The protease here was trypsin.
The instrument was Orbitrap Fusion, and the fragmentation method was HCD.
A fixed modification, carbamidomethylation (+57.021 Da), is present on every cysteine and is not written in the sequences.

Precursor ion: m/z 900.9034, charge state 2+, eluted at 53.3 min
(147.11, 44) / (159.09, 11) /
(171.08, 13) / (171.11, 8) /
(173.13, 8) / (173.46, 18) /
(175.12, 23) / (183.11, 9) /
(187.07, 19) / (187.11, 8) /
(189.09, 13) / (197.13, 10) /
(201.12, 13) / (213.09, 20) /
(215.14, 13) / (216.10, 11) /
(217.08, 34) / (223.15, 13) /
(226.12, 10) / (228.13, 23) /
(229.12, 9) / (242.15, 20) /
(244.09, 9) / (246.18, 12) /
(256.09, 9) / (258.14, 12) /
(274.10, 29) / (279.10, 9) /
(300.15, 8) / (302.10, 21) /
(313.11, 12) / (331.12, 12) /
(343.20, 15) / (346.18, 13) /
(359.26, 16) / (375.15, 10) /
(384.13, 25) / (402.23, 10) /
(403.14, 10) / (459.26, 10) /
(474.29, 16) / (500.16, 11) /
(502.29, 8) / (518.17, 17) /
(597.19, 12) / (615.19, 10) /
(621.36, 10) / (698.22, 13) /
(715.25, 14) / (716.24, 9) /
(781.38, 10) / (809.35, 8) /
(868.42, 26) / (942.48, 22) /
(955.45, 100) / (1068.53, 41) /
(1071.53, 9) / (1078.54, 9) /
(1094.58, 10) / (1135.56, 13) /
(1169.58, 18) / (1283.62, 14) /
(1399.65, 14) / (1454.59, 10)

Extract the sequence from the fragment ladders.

The precursor ion (m/z 900.9034, charge 2+) has a neutral mass of 1799.792 Da.

y series | from C-terminus | start H2O + H+ (19.018):
y1 147.11: +128.09 = K
y2 246.18: +99.07 = V
y3 359.26: +113.08 = L/I
y4 474.29: +115.03 = D
y5 621.36: +147.07 = F
y6 781.38: +160.02 = C(+57.02)
y7 868.42: +87.04 = S
y8 955.45: +87.03 = S
y9 1068.53: +113.08 = L/I
y10 1169.58: +101.05 = T
y11 1283.62: +114.04 = N
Last y ion to MH+: 517.18 = residues not identified by this step

b-ion ladder, read starting at the N-terminus, from a single proton (1.007):
b2 217.08: +216.07 = possibly D + T, or E + S
b3 274.10: +57.02 = G
b4 403.14: +129.04 = E
b5 518.17: +115.03 = D

Sequence with mass gaps: [216.07]GEDNTLSSCFDLVK. L = Leu or Ile.

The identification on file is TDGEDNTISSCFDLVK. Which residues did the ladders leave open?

TD weighs 216.075, for the gap of 216.07.
Calculated mass 1799.788 Da; observed 1799.792 Da.

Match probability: 99%
What each peak is: 147.11 y1; 173.13 internal-IS-CO; 183.11 internal-IS-H2O; 187.07 internal-GE; 189.09 a2; 197.13 internal-TI-H2O; 201.12 internal-IS; 215.14 internal-TI; 216.10 internal-NT; 217.08 b2; 229.12 internal-DL; 246.18 y2; 256.09 b3-H2O; 274.10 b3; 302.10 internal-DGE; 313.11 internal-DNT-H2O; 331.12 internal-DNT; 359.26 y3; 375.15 a4; 403.14 b4; 474.29 y4; 500.16 b5-H2O; 518.17 b5; 615.19 b6-NH3; 621.36 y5; 715.25 b7-H2O; 716.24 b7-NH3; 781.38 y6; 868.42 y7; 955.45 y8; 1068.53 y9; 1169.58 y10; 1283.62 y11